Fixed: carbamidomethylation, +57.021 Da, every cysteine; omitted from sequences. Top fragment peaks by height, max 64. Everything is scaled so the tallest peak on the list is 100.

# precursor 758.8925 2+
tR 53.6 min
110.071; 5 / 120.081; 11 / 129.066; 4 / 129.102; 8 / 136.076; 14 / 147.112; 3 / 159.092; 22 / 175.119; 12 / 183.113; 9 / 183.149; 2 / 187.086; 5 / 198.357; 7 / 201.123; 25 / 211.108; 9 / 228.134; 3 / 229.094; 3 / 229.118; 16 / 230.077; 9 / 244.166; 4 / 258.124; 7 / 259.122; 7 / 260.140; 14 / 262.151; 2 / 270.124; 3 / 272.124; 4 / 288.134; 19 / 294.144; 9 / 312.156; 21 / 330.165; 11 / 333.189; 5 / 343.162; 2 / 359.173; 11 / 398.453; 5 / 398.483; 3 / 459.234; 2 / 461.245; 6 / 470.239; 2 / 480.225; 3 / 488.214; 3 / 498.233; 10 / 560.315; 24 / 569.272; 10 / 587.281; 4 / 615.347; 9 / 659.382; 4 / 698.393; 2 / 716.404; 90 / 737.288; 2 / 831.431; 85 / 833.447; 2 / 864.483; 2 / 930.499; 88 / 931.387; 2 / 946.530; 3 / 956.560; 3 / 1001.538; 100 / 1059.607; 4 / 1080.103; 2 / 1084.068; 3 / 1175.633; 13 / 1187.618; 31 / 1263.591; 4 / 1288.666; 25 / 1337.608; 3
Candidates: {"EVTWAVDGVVQASR": "near certain, 99%"}
Calculated mass: 1515.7682 Da
Precursor error: +1.5 ppm
Bond coverage: 12 of 13
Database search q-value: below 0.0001
Stretches of unproven order: E1-V2
Annotation:
175.119	y1
262.151	y2
333.189	y3
461.245	y4
560.315	y5
659.382	y6
716.404	y7
831.431	y8
930.499	y9
1001.538	y10
1187.618	y11
1288.666	y12
229.118	b2
330.165	b3
587.281	b5
698.393	y7-H2O
211.108	b2-H2O
312.156	b3-H2O
498.233	b4-H2O
569.272	b5-H2O
201.123	a2
228.134	internal VQ
258.124	internal WA
260.140	internal TW-CO
270.124	internal TW-H2O
272.124	internal VDG
288.134	internal TW
343.162	internal AVDG
359.173	internal TWA
159.092	immonium W

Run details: The analysed material came from Schistosoma mansoni. Recorded for this sample: material: esophageal fragment; time: adult, 45 days after mouse infection. Digestion of the proteins employed trypsin.